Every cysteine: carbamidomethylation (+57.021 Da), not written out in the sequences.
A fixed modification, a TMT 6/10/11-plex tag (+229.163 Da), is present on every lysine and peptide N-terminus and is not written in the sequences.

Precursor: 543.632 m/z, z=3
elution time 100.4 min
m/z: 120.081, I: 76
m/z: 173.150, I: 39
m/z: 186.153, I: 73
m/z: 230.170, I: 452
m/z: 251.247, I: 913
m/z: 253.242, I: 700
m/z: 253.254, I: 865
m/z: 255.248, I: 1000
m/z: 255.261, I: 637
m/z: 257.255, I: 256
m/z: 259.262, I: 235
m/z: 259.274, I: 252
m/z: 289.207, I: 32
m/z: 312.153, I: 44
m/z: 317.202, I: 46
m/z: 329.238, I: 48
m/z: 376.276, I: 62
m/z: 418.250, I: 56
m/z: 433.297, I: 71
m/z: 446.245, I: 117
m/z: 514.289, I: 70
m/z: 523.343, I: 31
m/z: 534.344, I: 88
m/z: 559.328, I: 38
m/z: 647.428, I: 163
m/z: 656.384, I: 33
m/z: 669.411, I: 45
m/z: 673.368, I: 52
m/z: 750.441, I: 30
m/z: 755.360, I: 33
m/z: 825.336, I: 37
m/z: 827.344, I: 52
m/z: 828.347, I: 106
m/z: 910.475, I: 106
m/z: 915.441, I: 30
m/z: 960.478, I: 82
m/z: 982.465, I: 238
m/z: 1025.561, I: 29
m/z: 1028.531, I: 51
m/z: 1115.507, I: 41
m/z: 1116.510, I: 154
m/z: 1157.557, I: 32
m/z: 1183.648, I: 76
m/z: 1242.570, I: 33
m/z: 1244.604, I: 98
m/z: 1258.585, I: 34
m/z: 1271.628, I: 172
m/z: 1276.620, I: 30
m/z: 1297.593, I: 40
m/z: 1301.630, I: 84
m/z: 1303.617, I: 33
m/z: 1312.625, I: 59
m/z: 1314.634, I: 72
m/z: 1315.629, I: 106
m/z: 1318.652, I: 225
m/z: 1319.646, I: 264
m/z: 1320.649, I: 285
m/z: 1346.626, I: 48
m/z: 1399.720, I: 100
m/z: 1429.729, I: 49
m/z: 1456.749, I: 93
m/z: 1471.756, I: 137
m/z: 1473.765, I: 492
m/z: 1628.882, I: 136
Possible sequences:
1) SELNTADITGK with a sodium ion in place of a proton (+21.982 Da) (unlocalised): 0.40
2) another sequence or form: 0.60
Measured neutral mass: 1627.874 Da
Matched peaks: 376.276 is y1 | 433.297 is y2 | 534.344 is y3 | 647.428 is y4 | 1183.648 is y9 | 317.202 is b1 | 446.245 is b2 | 559.328 is b3 | 673.368 is b4 | 982.465 is b7 | 289.207 is a1 | 418.250 is a2 | 1628.882 is parent | 230.170 is intact tag

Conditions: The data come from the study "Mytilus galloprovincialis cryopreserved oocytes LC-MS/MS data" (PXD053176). Organism(s): Mytilus galloprovincialis. Experimental condition: material: oocytes; multiplexed conditions: seawater control, DMSO 1.5 M, ethylene glycol 1.5 M, each cryoprotectant with flash freezing or monitored slow freezing; fraction: 3. Peptides were produced with trypsin as the protease. The mass spectrometer was LTQ Orbitrap Elite.